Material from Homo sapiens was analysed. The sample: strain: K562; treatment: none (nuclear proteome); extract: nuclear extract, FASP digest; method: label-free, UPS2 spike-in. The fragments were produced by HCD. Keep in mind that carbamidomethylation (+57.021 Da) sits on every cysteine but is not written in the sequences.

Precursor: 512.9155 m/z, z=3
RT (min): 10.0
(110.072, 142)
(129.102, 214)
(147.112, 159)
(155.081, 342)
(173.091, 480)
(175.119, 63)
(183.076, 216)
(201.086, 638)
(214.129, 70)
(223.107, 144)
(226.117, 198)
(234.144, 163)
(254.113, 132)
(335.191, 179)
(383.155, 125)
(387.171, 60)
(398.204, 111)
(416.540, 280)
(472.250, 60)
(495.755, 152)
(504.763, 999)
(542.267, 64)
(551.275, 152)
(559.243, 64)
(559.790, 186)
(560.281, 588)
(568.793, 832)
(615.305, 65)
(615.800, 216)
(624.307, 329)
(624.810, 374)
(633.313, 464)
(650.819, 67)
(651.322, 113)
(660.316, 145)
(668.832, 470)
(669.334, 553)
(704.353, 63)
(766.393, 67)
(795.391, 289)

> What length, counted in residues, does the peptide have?
Length: 14 residues.

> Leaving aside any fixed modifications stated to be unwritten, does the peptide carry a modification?
No, none to report.

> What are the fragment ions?
  504.763 y9^2
  568.793 y10^2
  201.086 b2
  560.281 y10-17^2
  669.334 y12^2+i
  173.091 a2
  668.832 y12^2
  633.313 y11^2
  624.810 y11-18^2+i
  624.307 y11-18^2
  795.391 y7
  183.076 b2-18
  129.102 y1-18
  559.790 y10-18^2
  335.191 y3
  234.144 y2
  147.112 y1
  495.755 y9-18^2
  660.316 y12-17^2
  110.072 imm H
  254.113 b3-18
  383.155 b4-18
  398.204 y7^2
  214.129 internal-GR
  704.353 y13^2
  472.250 y4

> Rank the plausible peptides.
  EAAEQGRPPEHTSK [confident]

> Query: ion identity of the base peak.
The identity of the m/z 504.763 peak is y9^2: the last 9 residues (GRPPEHTSK), charge 2+.